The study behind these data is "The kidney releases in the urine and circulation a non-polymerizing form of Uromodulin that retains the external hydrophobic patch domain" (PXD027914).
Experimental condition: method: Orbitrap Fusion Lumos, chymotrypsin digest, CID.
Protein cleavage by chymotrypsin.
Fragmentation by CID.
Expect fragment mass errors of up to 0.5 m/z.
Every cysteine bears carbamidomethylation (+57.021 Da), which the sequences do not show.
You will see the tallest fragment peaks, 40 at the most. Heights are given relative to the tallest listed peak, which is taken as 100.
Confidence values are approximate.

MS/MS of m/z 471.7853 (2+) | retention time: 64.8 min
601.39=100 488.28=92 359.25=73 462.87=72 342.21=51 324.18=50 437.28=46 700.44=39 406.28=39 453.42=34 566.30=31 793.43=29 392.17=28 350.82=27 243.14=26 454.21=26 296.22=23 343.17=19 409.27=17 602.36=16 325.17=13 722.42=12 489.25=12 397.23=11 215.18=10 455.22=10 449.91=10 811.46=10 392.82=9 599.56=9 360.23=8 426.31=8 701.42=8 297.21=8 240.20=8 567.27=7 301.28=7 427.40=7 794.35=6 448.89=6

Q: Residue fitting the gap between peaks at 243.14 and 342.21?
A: Peak-to-peak difference 99.07; matches valine (V), residue mass 99.07.

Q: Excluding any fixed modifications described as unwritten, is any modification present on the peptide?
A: The answer is no.

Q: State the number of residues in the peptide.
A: 8 residues.

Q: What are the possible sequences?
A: ELVLERAL
Estimated confidence: 0.99
Other contenders: none

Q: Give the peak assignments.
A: 359.25 y3, 488.28 y4, 601.39 y5, 301.28 y5(2+), 700.44 y6, 350.82 y6(2+), 243.14 b2, 342.21 b3, 811.46 b7, 406.28 b7(2+), 324.18 b3-H2O, 437.28 b4-H2O, 566.30 b5-H2O, 722.42 b6-H2O, 793.43 b7-H2O, 215.18 a2, 462.87 p-H2O(2+), 360.23 y3 M+1, 489.25 y4 M+1, 567.27 b5-H2O M+1, 602.36 y5 M+1, 701.42 y6 M+1

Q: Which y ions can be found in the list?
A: y3, y4, y5 and y6.